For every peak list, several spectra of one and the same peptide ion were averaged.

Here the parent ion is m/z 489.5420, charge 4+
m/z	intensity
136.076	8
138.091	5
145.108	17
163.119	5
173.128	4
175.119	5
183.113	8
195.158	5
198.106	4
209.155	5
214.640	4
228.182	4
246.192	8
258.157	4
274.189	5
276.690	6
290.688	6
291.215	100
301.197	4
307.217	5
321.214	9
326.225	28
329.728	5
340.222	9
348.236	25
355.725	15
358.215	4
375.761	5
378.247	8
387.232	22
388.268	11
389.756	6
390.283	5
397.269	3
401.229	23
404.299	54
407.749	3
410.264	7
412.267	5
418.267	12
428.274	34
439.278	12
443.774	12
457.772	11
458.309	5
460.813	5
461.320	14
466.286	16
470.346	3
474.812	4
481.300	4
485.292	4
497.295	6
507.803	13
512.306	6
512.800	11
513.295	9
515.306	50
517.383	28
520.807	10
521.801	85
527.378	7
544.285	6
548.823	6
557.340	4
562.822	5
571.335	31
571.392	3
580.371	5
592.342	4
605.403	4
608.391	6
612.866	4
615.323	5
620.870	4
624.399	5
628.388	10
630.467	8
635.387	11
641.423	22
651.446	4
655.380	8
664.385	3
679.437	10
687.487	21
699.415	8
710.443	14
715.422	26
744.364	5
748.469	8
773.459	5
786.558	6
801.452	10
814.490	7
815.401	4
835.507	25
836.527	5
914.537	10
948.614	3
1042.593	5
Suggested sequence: [iTRAQ4plex]-RILNC[Carbamidomethyl]LQVVSLSHK[iTRAQ4plex]
Certainty: 0.99
Mods: an iTRAQ 4-plex tag on the N-terminus, carbamidomethylation on C5 and an iTRAQ 4-plex tag on K14 | Chemical formula: C80[13C]6H151N25[15N]2O22S | Theoretical neutral mass: 1954.1390 Da | Share of listed intensity explained: 48%
Peak assignments: 145.108 -> whole tag | 214.640 -> y2++ | 258.157 -> y3++ | 274.189 -> y1-NH3 | 291.215 -> y1 | 321.214 -> b4++ | 358.215 -> y5++ | 397.269 -> b2-NH3 | 401.229 -> b5++ | 407.749 -> y6++ | 410.264 -> y2-H2O | 428.274 -> y2 | 457.772 -> b6++ | 497.295 -> y3-H2O | 512.306 -> y8-H2O++ | 512.800 -> b7-H2O++ | 513.295 -> b7-H2O++ M+1 | 515.306 -> y3 | 521.801 -> b7++ | 527.378 -> b3 | 562.822 -> b8-NH3++ | 571.335 -> b8++ | 620.870 -> b9++ | 624.399 -> b4-NH3 | 628.388 -> y4 | 641.423 -> b4 | 655.380 -> b10-H2O++ | 664.385 -> b10++ | 715.422 -> y5 | 773.459 -> a5 | 801.452 -> b5 | 814.490 -> y6 | 914.537 -> b6 | 1042.593 -> b7

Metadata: This one is from Plasmodium falciparum. Peptides were fragmented with HCD.